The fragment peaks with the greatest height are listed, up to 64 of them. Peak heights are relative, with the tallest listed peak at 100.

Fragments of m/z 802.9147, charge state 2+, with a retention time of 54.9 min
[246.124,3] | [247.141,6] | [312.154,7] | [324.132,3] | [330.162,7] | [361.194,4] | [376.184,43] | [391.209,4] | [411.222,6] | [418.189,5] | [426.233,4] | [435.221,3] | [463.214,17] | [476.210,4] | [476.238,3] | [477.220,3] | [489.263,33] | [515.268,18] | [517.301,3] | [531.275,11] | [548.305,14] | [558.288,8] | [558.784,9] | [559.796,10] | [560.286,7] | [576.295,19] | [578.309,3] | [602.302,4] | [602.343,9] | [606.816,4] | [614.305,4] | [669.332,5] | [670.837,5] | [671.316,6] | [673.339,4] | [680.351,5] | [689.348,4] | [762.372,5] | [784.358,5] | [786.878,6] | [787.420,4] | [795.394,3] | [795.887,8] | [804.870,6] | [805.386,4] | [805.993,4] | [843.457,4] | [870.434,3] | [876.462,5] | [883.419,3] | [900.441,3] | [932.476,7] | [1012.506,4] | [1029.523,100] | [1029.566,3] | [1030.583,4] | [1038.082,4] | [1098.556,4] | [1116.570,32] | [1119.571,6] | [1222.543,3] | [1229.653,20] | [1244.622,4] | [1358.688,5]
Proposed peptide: FVELSPGLC(+57.02)LQDVK (near certain)
Chemical formula: C72H117N17O22S; Theoretical neutral mass: 1603.8280 Da; Neutral mass: 1603.815 Da
Annotation:
- y5, 602.34
- y6, 762.37
- y8, 932.48
- y9, 1029.52
- y9 2+, 515.27
- y10 2+, 558.78
- y11, 1229.65
- y12, 1358.69
- b2, 247.14
- b3, 376.18
- b4, 489.26
- b5, 576.30
- b6, 673.34
- b8, 843.46
- b10, 1116.57
- b11, 1244.62
- y9-NH3, 1012.51
- y11-NH3 2+, 606.82
- y12-H2O 2+, 670.84
- b5-H2O, 558.29
- b10-H2O, 1098.56
- a5, 548.31
- int(ELS-H2O), 312.15
- int(ELS), 330.16
- int(PGLC(+57.02)LQ), 669.33

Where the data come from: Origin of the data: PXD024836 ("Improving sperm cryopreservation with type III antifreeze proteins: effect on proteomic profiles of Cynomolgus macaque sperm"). The sample: organism: Macaca fascicularis; material: sperm. The sample was digested using trypsin. MS/MS acquired on timsTOF Pro.